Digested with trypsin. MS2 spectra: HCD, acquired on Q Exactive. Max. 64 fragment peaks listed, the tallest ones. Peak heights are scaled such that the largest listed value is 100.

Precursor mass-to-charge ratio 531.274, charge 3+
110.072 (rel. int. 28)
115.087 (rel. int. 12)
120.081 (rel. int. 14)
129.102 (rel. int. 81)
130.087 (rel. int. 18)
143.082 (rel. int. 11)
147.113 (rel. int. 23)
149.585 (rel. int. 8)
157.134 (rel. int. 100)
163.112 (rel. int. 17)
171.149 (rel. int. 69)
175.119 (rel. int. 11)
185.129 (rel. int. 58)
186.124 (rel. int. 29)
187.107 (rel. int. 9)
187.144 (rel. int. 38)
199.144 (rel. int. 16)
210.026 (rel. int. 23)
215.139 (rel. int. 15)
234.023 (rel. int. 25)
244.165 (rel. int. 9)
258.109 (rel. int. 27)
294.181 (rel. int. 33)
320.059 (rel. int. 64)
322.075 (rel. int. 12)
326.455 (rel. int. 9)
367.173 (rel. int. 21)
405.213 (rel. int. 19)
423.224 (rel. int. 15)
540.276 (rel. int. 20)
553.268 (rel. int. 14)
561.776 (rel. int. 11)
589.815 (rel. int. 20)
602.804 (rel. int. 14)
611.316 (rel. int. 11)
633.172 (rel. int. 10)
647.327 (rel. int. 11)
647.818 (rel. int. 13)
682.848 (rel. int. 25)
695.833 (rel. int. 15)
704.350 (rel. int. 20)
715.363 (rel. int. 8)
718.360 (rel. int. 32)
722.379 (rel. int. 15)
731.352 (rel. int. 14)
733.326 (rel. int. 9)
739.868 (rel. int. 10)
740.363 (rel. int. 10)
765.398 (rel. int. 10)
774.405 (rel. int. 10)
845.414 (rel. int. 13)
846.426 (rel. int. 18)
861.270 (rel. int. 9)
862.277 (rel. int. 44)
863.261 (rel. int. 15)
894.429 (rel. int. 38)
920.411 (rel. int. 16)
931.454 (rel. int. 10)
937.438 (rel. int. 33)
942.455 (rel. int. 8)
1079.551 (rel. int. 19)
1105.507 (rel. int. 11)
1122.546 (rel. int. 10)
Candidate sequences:
1. LAADVGKGDGQR(cit)EFK (confident)
PTMs: citrullination on R12
Bond coverage: 9 of 14
Measured neutral mass: 1590.800 Da
Order not fixed by the main ion series: A3-D4, G6-K7, G8-D9, G10-R12
Assigned peaks: 157.13 (a2), 129.10 (y1-18), 185.13 (b2), 294.18 (y2), 937.44 (y8), 258.11 (AAD internal), 147.11 (y1), 704.35 (y13^2), 405.21 (y3-18), 130.09 (y1-17), 920.41 (y8-17), 695.83 (y13-17^2), 423.22 (y3), 731.35 (y14-17^2), 120.08 (immonium F), 602.80 (y11-17^2), 553.27 (y10-17^2), 561.78 (y10^2), 611.32 (y11^2), 739.87 (y14^2), 1122.55 (y10), 765.40 (y6)